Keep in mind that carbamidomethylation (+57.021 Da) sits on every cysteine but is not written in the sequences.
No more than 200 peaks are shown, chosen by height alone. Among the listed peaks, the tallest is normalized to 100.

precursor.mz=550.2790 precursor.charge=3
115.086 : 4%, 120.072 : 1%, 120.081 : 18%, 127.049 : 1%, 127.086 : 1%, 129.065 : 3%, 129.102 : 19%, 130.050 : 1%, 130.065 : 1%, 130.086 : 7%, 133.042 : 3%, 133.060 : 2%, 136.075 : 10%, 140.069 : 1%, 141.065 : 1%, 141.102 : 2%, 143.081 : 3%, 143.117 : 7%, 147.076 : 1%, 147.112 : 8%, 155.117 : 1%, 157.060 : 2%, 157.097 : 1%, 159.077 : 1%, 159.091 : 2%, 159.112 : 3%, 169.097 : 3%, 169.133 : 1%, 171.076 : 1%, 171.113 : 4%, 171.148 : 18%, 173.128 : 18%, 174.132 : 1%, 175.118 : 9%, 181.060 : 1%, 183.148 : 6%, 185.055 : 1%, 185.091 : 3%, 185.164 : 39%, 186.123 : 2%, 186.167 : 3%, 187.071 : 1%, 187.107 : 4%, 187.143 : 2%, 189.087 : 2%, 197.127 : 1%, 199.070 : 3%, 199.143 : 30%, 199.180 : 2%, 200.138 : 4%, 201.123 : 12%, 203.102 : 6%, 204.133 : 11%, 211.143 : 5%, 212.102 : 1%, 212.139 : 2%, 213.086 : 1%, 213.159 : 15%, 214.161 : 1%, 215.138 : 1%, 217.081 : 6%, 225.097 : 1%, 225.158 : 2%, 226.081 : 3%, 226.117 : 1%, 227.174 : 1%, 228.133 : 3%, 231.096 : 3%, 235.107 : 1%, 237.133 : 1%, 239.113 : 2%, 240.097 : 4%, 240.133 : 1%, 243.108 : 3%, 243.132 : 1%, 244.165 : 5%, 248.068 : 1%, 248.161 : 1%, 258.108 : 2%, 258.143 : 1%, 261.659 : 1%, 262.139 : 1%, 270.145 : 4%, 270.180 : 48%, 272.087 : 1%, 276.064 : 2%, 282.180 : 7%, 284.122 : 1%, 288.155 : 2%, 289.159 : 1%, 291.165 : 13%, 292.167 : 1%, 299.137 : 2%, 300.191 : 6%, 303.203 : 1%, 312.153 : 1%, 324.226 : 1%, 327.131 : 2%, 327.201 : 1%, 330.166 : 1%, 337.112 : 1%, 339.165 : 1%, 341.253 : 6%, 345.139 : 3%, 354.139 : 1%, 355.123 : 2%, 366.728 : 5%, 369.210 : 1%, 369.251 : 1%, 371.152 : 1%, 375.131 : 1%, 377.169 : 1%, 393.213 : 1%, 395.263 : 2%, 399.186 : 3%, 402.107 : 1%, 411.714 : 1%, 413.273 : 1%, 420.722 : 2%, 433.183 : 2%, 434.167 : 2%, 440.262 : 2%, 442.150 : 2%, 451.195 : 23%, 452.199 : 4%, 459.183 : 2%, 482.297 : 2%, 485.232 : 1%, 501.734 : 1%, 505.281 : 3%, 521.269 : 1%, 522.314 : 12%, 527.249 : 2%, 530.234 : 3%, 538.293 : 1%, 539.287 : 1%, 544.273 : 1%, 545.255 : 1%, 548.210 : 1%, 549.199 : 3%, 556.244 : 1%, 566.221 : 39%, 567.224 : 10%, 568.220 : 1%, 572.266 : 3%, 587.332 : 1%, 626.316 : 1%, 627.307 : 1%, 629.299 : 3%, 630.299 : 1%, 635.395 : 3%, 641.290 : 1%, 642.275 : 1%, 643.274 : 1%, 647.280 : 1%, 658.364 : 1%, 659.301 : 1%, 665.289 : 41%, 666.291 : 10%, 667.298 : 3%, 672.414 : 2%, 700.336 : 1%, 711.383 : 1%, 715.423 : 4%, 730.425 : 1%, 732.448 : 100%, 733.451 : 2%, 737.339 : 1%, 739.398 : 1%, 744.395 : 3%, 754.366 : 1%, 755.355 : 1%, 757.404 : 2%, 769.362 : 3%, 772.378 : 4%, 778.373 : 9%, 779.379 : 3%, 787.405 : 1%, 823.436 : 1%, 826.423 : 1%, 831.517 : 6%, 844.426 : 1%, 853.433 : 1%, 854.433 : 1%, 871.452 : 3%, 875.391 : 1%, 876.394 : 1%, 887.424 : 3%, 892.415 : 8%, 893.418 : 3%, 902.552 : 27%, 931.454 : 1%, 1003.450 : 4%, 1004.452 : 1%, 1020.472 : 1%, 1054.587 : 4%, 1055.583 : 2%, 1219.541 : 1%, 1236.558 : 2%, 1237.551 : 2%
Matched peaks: y1 = 147.112; y2 = 204.133; y3 = 291.165; y4 = 451.195; y5 = 566.221; y6 = 665.289; y7 = 778.373; y8 = 892.415; y9 = 1020.472; y11 = 1236.558; b2 = 213.159; b3 = 300.191; b4 = 413.273; b7 = 757.404; b8 = 871.452; y1-18 = 129.102; y1-17 = 130.086; y2-18 = 186.123; y2-17 = 187.107; y4-18 = 433.183; y4-17 = 434.167; y5-18 = 548.210; y6-18 = 647.280; y8-17 = 875.391; y9-17 = 1003.450; y9-18(2+) = 501.734; b3-18 = 282.180; b4-18 = 395.263; b5-18 = 482.297; b7-18 = 739.398; b8-18 = 853.433; a2 = 185.164; prec-18(3+) = 544.273; int(SLS-18) = 270.145; int(SLS) = 288.155; int(LSE-18) = 312.153; int(SEQ-18) = 327.131; int(NLV) = 327.201; int(LSE) = 330.166; int(SEQ) = 345.139; int(VDC) = 375.131; int(SEQN) = 459.183; int(EQNL) = 485.232; Imm-C(cam) = 133.042; a2 isotope = 186.167; b2 isotope = 214.161; int(SLS) isotope = 289.159; y3 isotope = 292.167; y4 isotope = 452.199; y5 isotope = 567.224; y6 isotope = 666.291; y6 2nd isotope = 667.298; y7 isotope = 779.379; y8-17 isotope = 876.394; y8 isotope = 893.418; y9-17 isotope = 1004.452; y11 isotope = 1237.551
Leading candidate: LVSLSEQNLVDCSGK
Estimated probability: 99%
Modified residues: only the fixed ones
Chemical formula: C68H117N19O26S
Theoretical neutral mass: 1647.8138 Da
Cleavages seen: 12 of 14
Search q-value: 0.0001

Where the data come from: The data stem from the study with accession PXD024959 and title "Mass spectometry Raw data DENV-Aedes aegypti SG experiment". Organisms in this study: Aedes aegypti and Dengue virus. Cleavage enzyme: trypsin.